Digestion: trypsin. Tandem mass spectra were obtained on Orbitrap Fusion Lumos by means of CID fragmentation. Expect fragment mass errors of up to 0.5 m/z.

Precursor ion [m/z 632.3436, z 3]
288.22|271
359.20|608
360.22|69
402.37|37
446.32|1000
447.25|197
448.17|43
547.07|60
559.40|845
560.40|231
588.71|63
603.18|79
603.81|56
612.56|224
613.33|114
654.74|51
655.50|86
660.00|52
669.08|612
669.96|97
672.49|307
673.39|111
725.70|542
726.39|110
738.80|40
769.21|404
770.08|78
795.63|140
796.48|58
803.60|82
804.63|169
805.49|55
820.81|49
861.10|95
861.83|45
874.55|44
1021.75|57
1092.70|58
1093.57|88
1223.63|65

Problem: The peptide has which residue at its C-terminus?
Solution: That is arginine (R).

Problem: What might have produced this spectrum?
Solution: GTLDMKDFLAMILSAIR 0.99

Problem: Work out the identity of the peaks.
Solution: 288.22 [y2], 359.20 [y3], 360.22 [y3 isotope], 402.37 [y7^2], 446.32 [y4], 447.25 [y4 isotope], 547.07 [b10^2], 559.40 [y5], 560.40 [y5 isotope], 612.56 [b11^2], 655.50 [y6-NH3], 660.00 [b12-H2O^2], 669.08 [b12^2], 672.49 [y6], 673.39 [y6 isotope], 725.70 [b13^2], 769.21 [b14^2], 795.63 [b15-H2O^2], 803.60 [y7], 804.63 [b15^2], 861.10 [b16^2], 874.55 [y8], 1092.70 [b10], 1223.63 [b11]

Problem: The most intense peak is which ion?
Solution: That peak, m/z 446.32, is y4: the last 4 residues (SAIR), charge 1+.